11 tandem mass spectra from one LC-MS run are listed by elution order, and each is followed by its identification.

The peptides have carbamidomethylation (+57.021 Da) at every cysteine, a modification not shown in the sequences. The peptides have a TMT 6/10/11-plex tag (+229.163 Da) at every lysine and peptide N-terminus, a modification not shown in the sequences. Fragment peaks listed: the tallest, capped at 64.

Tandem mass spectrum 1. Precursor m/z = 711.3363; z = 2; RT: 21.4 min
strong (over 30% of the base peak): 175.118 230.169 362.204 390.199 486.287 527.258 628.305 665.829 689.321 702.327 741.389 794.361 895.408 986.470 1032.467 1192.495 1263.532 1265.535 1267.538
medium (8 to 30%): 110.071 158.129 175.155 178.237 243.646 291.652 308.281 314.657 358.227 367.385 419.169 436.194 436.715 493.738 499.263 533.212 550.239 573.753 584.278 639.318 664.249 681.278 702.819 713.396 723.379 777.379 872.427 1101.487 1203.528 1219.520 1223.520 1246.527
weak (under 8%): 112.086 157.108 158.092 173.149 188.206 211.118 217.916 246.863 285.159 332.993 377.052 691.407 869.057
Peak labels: {"y1": 175.118, "y3": 436.194, "y4": 550.239, "y5": 681.278, "y6": 794.361, "y7": 895.408, "y8": 1032.467, "b1": 390.199, "b2": 527.258, "b3": 628.305, "b4": 741.389, "b5": 872.427, "b5^2": 436.715, "b6": 986.470, "b6^2": 493.738, "b7^2": 573.753, "y1-H2O": 157.108, "y1-NH3": 158.092, "y3-NH3": 419.169, "y4-NH3": 533.212, "y5-NH3": 664.249, "b4-H2O": 723.379, "a1": 362.204, "a2": 499.263, "a4": 713.396, "precursor-H2O^2": 702.327, "precursor-NH3^2": 702.819, "imm(H)": 110.071, "imm(R-NH3)": 112.086, "tag ion": 230.169}
Best match: CHTIMNCTR - very high
Modified residues: only the fixed ones | Theoretical neutral mass: 1420.6577 Da | Taxon: Felis catus

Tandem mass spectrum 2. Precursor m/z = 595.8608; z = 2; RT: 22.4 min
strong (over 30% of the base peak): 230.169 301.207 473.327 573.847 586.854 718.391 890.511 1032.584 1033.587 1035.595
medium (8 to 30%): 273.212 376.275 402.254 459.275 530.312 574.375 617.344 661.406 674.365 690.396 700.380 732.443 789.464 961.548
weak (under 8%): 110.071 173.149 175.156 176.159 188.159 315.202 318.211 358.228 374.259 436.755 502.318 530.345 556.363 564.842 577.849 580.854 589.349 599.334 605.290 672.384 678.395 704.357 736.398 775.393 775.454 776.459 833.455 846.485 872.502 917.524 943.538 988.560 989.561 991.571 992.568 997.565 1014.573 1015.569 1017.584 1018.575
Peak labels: {"y1": 376.275, "y2": 473.327, "y3": 574.375, "y4": 661.406, "y5": 732.443, "y6": 789.464, "y7": 890.511, "b1": 301.207, "b2": 402.254, "b3": 459.275, "b4": 530.312, "b5": 617.344, "b6": 718.391, "y3-H2O": 556.363, "y7-H2O": 872.502, "y7-H2O^2": 436.755, "b5-H2O": 599.334, "b6-H2O": 700.380, "a1": 273.212, "a2": 374.259, "a4": 502.318, "a5": 589.349, "a6": 690.396, "precursor-H2O^2": 586.854, "tag ion": 230.169}
Best match: ATGASTPK - very high
Modified residues: only the fixed ones | Theoretical neutral mass: 1189.7072 Da | Taxon: Felis catus

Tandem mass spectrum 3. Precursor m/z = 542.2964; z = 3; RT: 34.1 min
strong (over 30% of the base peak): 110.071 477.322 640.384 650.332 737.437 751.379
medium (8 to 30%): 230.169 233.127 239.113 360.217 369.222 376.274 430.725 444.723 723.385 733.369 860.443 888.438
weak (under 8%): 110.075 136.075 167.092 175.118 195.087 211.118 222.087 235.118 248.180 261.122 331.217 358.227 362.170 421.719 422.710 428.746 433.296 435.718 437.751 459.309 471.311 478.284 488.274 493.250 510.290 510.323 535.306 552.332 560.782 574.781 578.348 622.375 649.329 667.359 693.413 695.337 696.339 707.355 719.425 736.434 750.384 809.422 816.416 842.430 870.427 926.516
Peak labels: {"y1": 376.274, "y2": 477.322, "y3": 640.384, "y4": 737.437, "y4^2": 369.222, "y5^2": 437.751, "y6^2": 488.274, "b1": 331.217, "b2": 478.284, "b3": 535.306, "b4": 650.332, "b5": 751.379, "b6": 888.438, "b6^2": 444.723, "b7^2": 493.250, "b8^2": 574.781, "y2-H2O": 459.309, "y3-H2O": 622.375, "y4-H2O": 719.425, "y4-H2O^2": 360.217, "y5-H2O^2": 428.746, "b5-H2O": 733.369, "b6-H2O": 870.427, "b6-H2O^2": 435.718, "a5": 723.385, "a6": 860.443, "internal TH-CO": 211.118, "internal PY-CO": 233.127, "internal HP": 235.118, "internal TH": 239.113, "internal PY": 261.122, "internal PYT": 362.170, "imm(H)": 110.071, "imm(Y)": 136.075, "tag ion": 230.169}
Best match: TFGDTHPYTK - very high
Modified residues: only the fixed ones | Theoretical neutral mass: 1623.8663 Da | Taxon: Felis catus

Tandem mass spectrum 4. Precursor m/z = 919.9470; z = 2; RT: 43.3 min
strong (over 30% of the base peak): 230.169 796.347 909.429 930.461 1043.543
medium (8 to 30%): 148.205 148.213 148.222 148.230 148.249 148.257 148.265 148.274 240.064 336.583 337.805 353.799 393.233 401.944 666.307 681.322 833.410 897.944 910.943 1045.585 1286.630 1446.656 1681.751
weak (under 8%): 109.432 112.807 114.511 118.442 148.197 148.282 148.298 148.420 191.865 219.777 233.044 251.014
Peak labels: {"y9": 833.410, "y10": 930.461, "y11": 1043.543, "y14": 1286.630, "y15": 1446.656, "b1": 393.233, "b4": 681.322, "b5": 796.347, "b6": 909.429, "precursor-H2O^2": 910.943, "tag ion": 230.169}
Best match: YCGADLPPAGSTTGSR - high
Modified residues: only the fixed ones | Theoretical neutral mass: 1837.8832 Da | Taxon: Felis catus

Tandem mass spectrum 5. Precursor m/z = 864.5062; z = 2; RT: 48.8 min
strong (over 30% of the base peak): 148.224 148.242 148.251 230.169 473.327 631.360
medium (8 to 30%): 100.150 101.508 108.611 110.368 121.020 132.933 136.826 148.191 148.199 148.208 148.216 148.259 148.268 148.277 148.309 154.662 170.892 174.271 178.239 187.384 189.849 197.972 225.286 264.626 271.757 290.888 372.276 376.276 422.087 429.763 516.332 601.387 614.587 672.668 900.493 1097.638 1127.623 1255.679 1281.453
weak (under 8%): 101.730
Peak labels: {"y1": 376.276, "y2": 473.327, "y4": 601.387, "y9": 1097.638, "b5": 631.360, "b8": 900.493, "b10": 1127.623, "b12": 1255.679, "tag ion": 230.169}
Best match: SGGLSPATVQGAPK - high
Modified residues: only the fixed ones | Theoretical neutral mass: 1726.9983 Da | Taxon: Felis catus

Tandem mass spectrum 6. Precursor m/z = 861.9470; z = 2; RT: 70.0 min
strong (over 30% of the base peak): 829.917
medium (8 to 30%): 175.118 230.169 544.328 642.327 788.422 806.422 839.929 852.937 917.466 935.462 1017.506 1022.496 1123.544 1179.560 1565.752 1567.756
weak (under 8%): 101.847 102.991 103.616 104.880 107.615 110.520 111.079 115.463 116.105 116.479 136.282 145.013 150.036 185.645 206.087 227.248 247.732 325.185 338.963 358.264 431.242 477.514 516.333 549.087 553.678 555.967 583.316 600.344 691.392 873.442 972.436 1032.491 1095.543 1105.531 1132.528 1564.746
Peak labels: {"y1": 175.118, "y5": 600.344, "y7": 788.422, "y8": 917.466, "y9": 1032.491, "y10": 1179.560, "b3": 431.242, "b4": 544.328, "b5": 691.392, "b6": 806.422, "b7": 935.462, "b8": 1022.496, "b9": 1123.544, "y5-NH3": 583.316, "b9-H2O": 1105.531, "a4": 516.333, "a9": 1095.543, "precursor-H2O^2": 852.937, "internal PVQ": 325.185, "tag ion": 230.169}
Best match: GSGIFDESTPVQTR - very high
Modified residues: only the fixed ones | Theoretical neutral mass: 1721.8787 Da | Taxon: Felis catus

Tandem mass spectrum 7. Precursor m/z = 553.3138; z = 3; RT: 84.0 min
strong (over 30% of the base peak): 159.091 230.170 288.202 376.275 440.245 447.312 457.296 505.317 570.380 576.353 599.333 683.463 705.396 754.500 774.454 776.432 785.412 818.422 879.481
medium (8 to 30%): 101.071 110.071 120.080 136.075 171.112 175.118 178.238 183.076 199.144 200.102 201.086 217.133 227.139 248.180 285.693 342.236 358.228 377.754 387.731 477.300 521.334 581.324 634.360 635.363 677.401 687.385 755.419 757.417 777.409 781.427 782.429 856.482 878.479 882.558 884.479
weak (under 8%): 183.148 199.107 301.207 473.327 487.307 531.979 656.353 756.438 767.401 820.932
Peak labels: {"y1": 376.275, "y2": 447.312, "y3": 576.353, "y4": 677.401, "y5": 774.454, "y5^2": 387.731, "b1": 301.207, "b2": 358.228, "b5": 599.333, "b6": 785.412, "b7": 884.479, "y5-H2O": 756.438, "b5-H2O": 581.324, "b6-H2O": 767.401, "a6": 757.417, "a7": 856.482, "imm(W)": 159.091, "tag ion": 230.170}
Best match: AGPGSWVPTEAK - very high
Modified residues: only the fixed ones | Theoretical neutral mass: 1656.9241 Da | Taxon: Felis catus
Probably mixed in: QVLLAQAEAEK (3+, m/z 553.33): b2 457.296, y2 505.317, b3 570.380, b4 683.463, y4 705.396, b5 754.500, y5 776.432, b6 882.558

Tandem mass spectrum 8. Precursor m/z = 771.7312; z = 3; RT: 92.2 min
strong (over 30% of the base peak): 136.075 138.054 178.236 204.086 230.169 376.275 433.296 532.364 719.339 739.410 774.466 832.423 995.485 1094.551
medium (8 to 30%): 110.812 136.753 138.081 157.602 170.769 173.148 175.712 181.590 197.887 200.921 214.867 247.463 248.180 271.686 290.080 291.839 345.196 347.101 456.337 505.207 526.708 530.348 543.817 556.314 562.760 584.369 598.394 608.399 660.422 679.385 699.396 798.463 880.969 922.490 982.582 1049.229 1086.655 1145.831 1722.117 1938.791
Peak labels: {"y1": 376.275, "y2": 433.296, "y3": 532.364, "y4": 660.422, "y5": 774.466, "b5": 719.339, "b6": 832.423, "b7": 995.485, "b8": 1094.551, "internal CEG": 347.101, "imm(Y)": 136.075, "tag ion": 230.169}
Best match: TEDSGIYVCEGVNQVGK - very high
Modified residues: only the fixed ones | Theoretical neutral mass: 2312.1724 Da | Taxon: Felis catus

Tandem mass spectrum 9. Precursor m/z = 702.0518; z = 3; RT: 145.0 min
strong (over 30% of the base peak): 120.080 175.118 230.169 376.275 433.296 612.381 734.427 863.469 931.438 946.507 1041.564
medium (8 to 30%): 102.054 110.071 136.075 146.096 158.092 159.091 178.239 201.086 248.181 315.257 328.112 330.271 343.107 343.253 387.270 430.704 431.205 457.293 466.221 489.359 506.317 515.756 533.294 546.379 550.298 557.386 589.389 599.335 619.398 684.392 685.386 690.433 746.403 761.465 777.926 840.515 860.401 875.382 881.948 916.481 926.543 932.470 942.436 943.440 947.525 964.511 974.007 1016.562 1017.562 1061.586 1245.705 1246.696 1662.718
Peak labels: {"y1": 376.275, "y2": 433.296, "y3": 546.379, "y5": 690.433, "y6": 761.465, "b3": 533.294, "b6": 860.401, "b7": 931.438, "imm(E)": 102.054, "tag ion": 230.169}
Best match: GM(+15.99)VPDDAVEALAGSLGK - very high
Modified residues: oxidation on M2 | Theoretical neutral mass: 2103.1288 Da | Taxon: Felis catus

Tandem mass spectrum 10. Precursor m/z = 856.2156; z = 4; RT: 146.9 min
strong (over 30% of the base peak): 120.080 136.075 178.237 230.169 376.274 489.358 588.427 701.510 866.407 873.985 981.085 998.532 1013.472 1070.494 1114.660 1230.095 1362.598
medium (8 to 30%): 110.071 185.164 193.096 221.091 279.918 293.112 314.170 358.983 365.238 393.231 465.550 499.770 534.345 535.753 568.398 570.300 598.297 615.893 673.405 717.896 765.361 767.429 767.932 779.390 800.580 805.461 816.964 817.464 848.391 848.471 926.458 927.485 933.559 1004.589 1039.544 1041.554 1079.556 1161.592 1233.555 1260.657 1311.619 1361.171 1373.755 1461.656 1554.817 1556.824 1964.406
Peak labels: {"y1": 376.274, "y2": 489.358, "y3": 588.427, "y4": 701.510, "y5": 800.580, "y13^2": 981.085, "b1": 393.231, "b4": 765.361, "b5": 866.407, "b6": 1013.472, "b7": 1070.494, "b8": 1233.555, "b9": 1362.598, "b10": 1461.656, "b14^2": 1079.556, "b17^2": 1230.095, "b18^2": 1311.619, "b19^2": 1361.171, "b5-H2O": 848.391, "a1": 365.238, "internal GY-CO": 193.096, "internal GY": 221.091, "internal YE": 293.112, "internal PIK": 568.398, "imm(F)": 120.080, "imm(Y)": 136.075, "tag ion": 230.169}
Best match: YNEETFGYEVPIKEEGDYVLVLK - very high
Modified residues: only the fixed ones | Theoretical neutral mass: 3420.8313 Da | Taxon: Felis catus

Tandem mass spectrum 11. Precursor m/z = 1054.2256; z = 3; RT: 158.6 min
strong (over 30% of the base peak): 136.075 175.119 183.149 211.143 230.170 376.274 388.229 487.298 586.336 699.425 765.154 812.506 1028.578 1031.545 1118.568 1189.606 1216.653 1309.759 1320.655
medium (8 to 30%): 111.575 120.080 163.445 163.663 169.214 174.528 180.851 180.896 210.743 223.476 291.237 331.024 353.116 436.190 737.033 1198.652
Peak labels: {"y1": 175.119, "y3": 388.229, "y4": 487.298, "y9": 1031.545, "y10": 1118.568, "y11": 1189.606, "y12": 1320.655, "b4": 586.336, "b5": 699.425, "b6": 812.506, "b8": 1028.578, "b10": 1216.653, "b10-H2O": 1198.652, "internal PI-CO": 183.149, "internal PI": 211.143, "tag ion": 230.170}
Best match: IDGAIISESTPIAETIMASSNETLVVNR - high
Modified residues: only the fixed ones | Theoretical neutral mass: 3159.6536 Da | Taxon: Felis catus

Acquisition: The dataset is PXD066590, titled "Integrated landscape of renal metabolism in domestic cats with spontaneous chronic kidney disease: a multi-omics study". Species sampled: Felis catus. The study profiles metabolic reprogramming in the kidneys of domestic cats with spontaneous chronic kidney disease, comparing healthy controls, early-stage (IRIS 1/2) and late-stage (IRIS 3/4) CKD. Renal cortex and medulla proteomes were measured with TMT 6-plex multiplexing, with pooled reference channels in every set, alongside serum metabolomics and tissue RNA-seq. Conditions of this sample: material: kidney cortex. Protein digestion was performed with trypsin. The mass spectrometer used for acquisition was Orbitrap Fusion Lumos.